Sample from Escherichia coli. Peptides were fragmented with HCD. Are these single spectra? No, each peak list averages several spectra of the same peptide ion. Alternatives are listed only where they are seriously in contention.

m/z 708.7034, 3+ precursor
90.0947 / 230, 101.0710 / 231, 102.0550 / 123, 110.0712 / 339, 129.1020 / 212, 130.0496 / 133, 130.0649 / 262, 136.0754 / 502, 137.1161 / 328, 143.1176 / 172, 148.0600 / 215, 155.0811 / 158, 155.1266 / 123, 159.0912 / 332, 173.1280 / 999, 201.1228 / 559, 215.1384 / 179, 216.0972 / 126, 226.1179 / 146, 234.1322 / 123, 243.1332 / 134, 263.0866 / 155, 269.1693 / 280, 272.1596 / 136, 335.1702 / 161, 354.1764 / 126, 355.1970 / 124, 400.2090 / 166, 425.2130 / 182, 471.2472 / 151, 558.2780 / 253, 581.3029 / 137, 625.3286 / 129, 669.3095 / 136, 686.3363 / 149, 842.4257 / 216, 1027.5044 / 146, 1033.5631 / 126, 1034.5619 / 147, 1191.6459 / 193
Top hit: SLATAAGAVAGGVAGQGVQSAMNK[+8.0142] [probable]
PTMs: a heavy SILAC label on K24 | Matched intensity: 49% | Cleavages seen: 10 of 23 | Organism: Escherichia coli | Stretches of unproven order: S1-L2, T4-A14, G15-Q16, G17-V18
Fragment annotation:
90.0947 / 230 unknown, 101.0710 / 231 imm. Q, 102.0550 / 123 unknown, 110.0712 / 339 unknown, 129.1020 / 212 unknown, 130.0496 / 133 unknown, 130.0649 / 262 unknown, 136.0754 / 502 unknown, 137.1161 / 328 y1-H2O, 143.1176 / 172 unknown, 148.0600 / 215 unknown, 155.0811 / 158 unknown, 155.1266 / 123 y1, 159.0912 / 332 unknown, 173.1280 / 999 a2, 201.1228 / 559 b2, 215.1384 / 179 unknown, 216.0972 / 126 internal QS, 226.1179 / 146 unknown, 234.1322 / 123 unknown, 243.1332 / 134 unknown, 263.0866 / 155 unknown, 269.1693 / 280 y2, 272.1596 / 136 b3, 335.1702 / 161 unknown, 354.1764 / 126 unknown, 355.1970 / 124 b4-H2O, 400.2090 / 166 y3, 425.2130 / 182 unknown, 471.2472 / 151 y4, 558.2780 / 253 y5, 581.3029 / 137 unknown, 625.3286 / 129 b8-H2O, 669.3095 / 136 y6-NH3, 686.3363 / 149 y6, 842.4257 / 216 y8, 1027.5044 / 146 y10, 1033.5631 / 126 unknown, 1034.5619 / 147 unknown, 1191.6459 / 193 unknown